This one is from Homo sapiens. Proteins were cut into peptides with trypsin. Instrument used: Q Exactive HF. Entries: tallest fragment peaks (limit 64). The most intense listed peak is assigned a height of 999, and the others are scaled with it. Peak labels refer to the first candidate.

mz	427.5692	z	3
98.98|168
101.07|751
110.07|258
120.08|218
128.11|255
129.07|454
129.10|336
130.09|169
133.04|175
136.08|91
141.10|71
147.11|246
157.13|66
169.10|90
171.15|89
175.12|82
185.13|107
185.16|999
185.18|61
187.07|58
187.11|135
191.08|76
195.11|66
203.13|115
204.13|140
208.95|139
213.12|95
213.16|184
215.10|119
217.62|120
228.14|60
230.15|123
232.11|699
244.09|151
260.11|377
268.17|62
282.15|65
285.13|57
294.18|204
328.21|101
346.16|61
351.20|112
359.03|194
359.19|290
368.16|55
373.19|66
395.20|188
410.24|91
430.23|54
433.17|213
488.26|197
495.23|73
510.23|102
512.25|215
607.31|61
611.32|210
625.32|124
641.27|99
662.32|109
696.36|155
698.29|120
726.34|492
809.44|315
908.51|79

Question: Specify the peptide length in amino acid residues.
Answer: 11 amino acid residues.

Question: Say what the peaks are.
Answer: H immonium at 110.07; F immonium at 120.08; y(1)-H2O at 129.10; y(1)-NH3 at 130.09; C(cam) immonium at 133.04; y(1) at 147.11; a(2) at 185.16; y(2)-NH3 at 187.11; y(2) at 204.13; b(2) at 213.16; AHH internal at 346.16; y(3) at 351.20; b(3) at 373.19; y(4) at 488.26; y(5) at 625.32; y(6) at 696.36; y(7) at 809.44; y(8) at 908.51

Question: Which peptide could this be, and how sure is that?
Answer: LVC[Carbamidomethyl]VLAHHFGK
Certainty: near certain